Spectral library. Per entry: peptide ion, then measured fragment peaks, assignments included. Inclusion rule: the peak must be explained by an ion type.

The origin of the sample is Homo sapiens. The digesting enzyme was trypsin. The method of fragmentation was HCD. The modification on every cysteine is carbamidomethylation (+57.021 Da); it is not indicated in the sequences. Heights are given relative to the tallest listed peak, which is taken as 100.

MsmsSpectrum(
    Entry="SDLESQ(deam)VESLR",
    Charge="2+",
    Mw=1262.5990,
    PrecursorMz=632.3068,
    data=[(173.128,4,"internal SL-28"),(175.071,5,"a2"),(175.119,10,"y1"),(199.071,3,"internal ES-18"),(201.123,7,"internal SL"),(203.066,14,"b2"),(215.139,12,"internal LE-28"),(217.082,5,"internal ES"),(229.118,3,"internal DL"),(243.134,15,"internal LE"),(288.155,6,"a3"),(288.202,4,"y2"),(298.139,5,"b3-18"),(316.150,19,"b3"),(330.166,2,"internal LES"),(375.234,14,"y3"),(417.197,3,"a4"),(427.181,4,"b4-18"),(445.193,7,"b4"),(504.278,20,"y4"),(514.214,3,"b5-18"),(522.768,2,"y9-17^2"),(603.345,27,"y5"),(714.375,2,"y6-18"),(732.387,21,"y6"),(801.409,4,"y7-18"),(819.419,100,"y7"),(930.450,13,"y8-18"),(948.462,50,"y8"),(1061.549,14,"y9")]
)
Assignment confidence: confident, 99%

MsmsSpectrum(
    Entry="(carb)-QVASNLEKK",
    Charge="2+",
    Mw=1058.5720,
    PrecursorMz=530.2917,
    data=[(84.045,30,"imm(E-18)"),(84.081,29,"imm(K-17)"),(86.097,17,"imm(L/I)"),(87.056,5,"imm(N)"),(101.072,18,"imm(Q)"),(102.055,7,"imm(E)"),(129.102,56,"y1-18"),(130.086,13,"y1-17"),(144.077,34,"a1"),(147.113,15,"y1"),(172.072,100,"b1"),(200.140,8,"internal NL-28"),(202.082,6,"internal SN"),(228.134,4,"internal NL"),(240.134,13,"internal EK-18"),(254.113,24,"b2-17"),(257.197,5,"y2-18"),(258.144,6,"internal EK"),(271.140,17,"b2"),(273.119,7,"internal ASN"),(275.208,22,"y2"),(297.156,6,"internal SNL-18"),(315.165,5,"internal SNL"),(325.151,7,"b3-17"),(342.177,4,"b3"),(386.202,4,"internal ASNL"),(386.241,4,"y3-18"),(395.227,5,"y7^2"),(404.252,6,"y3"),(444.205,4,"internal SNLE"),(517.332,5,"y4"),(521.778,4,"parent-17^2"),(631.376,6,"y5"),(701.379,3,"y6-17"),(718.409,22,"y6"),(789.444,28,"y7"),(888.514,16,"y8")]
)
Assignment confidence: confident, 99%

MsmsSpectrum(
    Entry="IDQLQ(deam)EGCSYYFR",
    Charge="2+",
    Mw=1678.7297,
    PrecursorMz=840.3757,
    data=[(101.072,79,"imm(Q)"),(120.081,10,"imm(F)"),(136.077,11,"imm(Y)"),(158.093,5,"y1-17"),(175.120,39,"y1"),(201.124,16,"a2"),(214.156,12,"internal QL-28"),(215.140,12,"internal LQ(deam)-28"),(229.119,34,"b2"),(242.151,13,"internal QL"),(243.135,17,"internal LQ(deam)"),(244.094,61,"internal DQ"),(322.189,18,"y2"),(329.183,7,"a3"),(339.168,9,"b3-18"),(340.151,9,"b3-17"),(357.178,100,"b3"),(470.262,13,"b4"),(485.255,19,"y3"),(581.300,7,"b5-18"),(596.742,8,"y9-18^2"),(648.317,14,"y4"),(717.805,5,"y11-17^2"),(735.351,25,"y5"),(1064.421,21,"y8-17"),(1192.474,21,"y9-18"),(1193.464,35,"y9-17"),(1210.489,90,"y9"),(1323.571,36,"y10"),(1434.596,7,"y11-17")]
)
Assignment confidence: confident, 99%

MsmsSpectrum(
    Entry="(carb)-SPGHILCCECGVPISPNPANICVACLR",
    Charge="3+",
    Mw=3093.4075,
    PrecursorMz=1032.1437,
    data=[(183.149,24,"internal PI-28"),(211.144,16,"internal PI"),(212.102,18,"internal PN"),(280.165,7,"internal PIS-18"),(298.175,50,"internal PIS"),(448.232,12,"y3"),(509.271,16,"internal PISPN"),(519.270,22,"y4"),(535.262,10,"b5"),(587.296,41,"y10^2"),(618.338,9,"y5"),(648.345,14,"b6"),(692.842,60,"y12^2"),(736.359,48,"y13^2"),(778.362,44,"y6"),(808.373,10,"b7"),(832.918,9,"y15-17^2"),(841.427,100,"y15^2"),(891.452,18,"y7"),(1005.494,26,"y8"),(1076.531,7,"y9"),(1173.583,62,"y10"),(1287.628,9,"y11"),(1314.497,23,"b11"),(1384.680,81,"y12"),(1413.567,68,"b12"),(1471.710,42,"y13"),(1623.707,8,"b14"),(1681.850,68,"y15")]
)
Assignment confidence: confident, 99%

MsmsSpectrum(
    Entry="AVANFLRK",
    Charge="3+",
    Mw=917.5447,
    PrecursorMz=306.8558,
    data=[(120.081,28,"imm(F)"),(129.103,5,"y1-18"),(130.087,5,"y1-17"),(143.118,100,"a2"),(147.113,7,"y1"),(158.093,6,"internal AN-28"),(171.113,21,"b2"),(186.088,28,"internal AN"),(234.124,10,"internal NF-28"),(262.119,3,"internal NF"),(270.192,3,"internal LR"),(282.187,10,"y4^2"),(285.204,2,"y2-18"),(286.187,8,"y2-17"),(303.214,12,"y2"),(330.695,10,"y5-17^2"),(333.156,7,"internal ANF"),(339.209,22,"y5^2"),(366.214,11,"y6-17^2"),(374.727,37,"y6^2"),(398.290,3,"y3-18"),(399.270,5,"y3-17"),(416.298,41,"y3"),(417.259,4,"internal FLR"),(424.262,6,"y7^2"),(546.342,6,"y4-17"),(563.367,89,"y4"),(660.384,25,"y5-17"),(677.410,57,"y5"),(731.425,7,"y6-17"),(748.447,30,"y6")]
)
Assignment confidence: confident, 99%